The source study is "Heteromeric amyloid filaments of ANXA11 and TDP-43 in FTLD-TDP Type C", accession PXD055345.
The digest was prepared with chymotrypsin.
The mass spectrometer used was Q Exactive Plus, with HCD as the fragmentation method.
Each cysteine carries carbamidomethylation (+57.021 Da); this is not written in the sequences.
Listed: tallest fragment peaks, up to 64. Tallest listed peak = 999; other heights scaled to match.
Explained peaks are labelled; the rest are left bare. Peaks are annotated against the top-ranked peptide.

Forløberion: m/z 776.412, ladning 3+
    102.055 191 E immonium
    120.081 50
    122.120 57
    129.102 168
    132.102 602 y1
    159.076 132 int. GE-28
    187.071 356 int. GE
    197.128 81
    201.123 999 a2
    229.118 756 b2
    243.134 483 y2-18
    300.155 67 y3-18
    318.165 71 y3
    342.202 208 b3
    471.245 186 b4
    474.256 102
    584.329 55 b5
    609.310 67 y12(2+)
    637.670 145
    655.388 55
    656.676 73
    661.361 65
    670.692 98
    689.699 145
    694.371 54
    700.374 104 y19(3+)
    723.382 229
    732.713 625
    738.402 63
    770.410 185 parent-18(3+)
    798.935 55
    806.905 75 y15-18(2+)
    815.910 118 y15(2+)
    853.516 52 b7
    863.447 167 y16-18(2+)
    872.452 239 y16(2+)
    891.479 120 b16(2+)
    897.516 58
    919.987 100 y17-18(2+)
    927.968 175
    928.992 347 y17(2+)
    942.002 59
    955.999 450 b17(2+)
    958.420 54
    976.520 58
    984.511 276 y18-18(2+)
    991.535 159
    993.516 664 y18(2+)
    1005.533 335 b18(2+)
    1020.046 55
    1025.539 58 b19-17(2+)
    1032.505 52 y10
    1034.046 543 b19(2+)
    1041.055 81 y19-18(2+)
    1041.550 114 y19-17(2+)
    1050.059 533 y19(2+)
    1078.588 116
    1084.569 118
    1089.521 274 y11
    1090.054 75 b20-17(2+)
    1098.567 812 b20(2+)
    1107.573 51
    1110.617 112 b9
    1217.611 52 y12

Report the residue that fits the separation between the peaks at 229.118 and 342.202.
That is a gap of 113.084, so it matches leucine or isoleucine (L/I) (residue mass 113.084).

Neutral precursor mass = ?
2326.214 Da, the result of (m/z minus 1.00728) times 3.

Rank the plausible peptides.
DLLEILRQEKGGSRGEEVGEL
Posterior probability: 0.99
Also possible: none